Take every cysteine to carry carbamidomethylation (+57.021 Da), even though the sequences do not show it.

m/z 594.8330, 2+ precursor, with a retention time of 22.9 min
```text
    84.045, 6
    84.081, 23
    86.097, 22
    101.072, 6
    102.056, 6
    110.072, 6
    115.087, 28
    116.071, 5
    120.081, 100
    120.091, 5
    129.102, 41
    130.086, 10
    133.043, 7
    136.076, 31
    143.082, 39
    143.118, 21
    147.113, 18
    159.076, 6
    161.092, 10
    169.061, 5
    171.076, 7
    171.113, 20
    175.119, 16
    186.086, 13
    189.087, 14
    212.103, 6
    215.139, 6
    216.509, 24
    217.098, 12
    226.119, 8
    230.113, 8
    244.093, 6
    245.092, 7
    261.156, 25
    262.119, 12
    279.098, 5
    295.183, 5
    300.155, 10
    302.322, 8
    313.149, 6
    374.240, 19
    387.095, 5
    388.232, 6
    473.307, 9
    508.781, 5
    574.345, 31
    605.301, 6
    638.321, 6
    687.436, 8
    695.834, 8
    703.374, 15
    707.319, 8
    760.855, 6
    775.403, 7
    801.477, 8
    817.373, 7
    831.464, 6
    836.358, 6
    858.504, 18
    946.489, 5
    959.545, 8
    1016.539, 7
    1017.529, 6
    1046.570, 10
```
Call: AASTGNLTVINK
Probability correct: 0.99
Modified residues: none; Molecular formula: C50H89N15O18; Theoretical neutral mass: 1187.6510 Da; Mass error: +0.4 ppm; Intensity explained: 40%; Bond coverage: 10 of 11; Precursor neutral mass: 1187.651 Da
Interpreted peaks:
84.081  imm(K-NH3)
86.097  imm(L/I)
115.087  a2
129.102  y1-H2O
130.086  y1-NH3
143.082  b2
147.113  y1
212.103  b3-H2O
230.113  b3
261.156  y2
313.149  b4-H2O
374.240  y3
473.307  y4
574.345  y5
687.436  y6
801.477  y7
858.504  y8
959.545  y9
1046.570  y10
Likely co-fragmented peptide: FNEDCVANKESVVNR (3+, m/z 594.28): y1 175.119, b2 262.119, y3 388.232, y6 703.374, y7 831.464, y9 1016.539

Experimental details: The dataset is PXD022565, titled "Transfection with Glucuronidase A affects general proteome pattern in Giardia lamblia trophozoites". Material from Giardia duodenalis assemblage B was analysed. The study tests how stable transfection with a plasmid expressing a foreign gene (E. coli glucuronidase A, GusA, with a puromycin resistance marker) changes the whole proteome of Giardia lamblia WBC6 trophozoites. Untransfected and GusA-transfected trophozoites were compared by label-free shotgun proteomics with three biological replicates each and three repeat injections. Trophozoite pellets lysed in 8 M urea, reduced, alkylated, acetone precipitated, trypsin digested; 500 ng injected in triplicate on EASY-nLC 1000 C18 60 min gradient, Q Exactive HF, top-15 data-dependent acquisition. Protease used: trypsin. The fragmentation method was HCD, and the measurements were made on Q Exactive HF.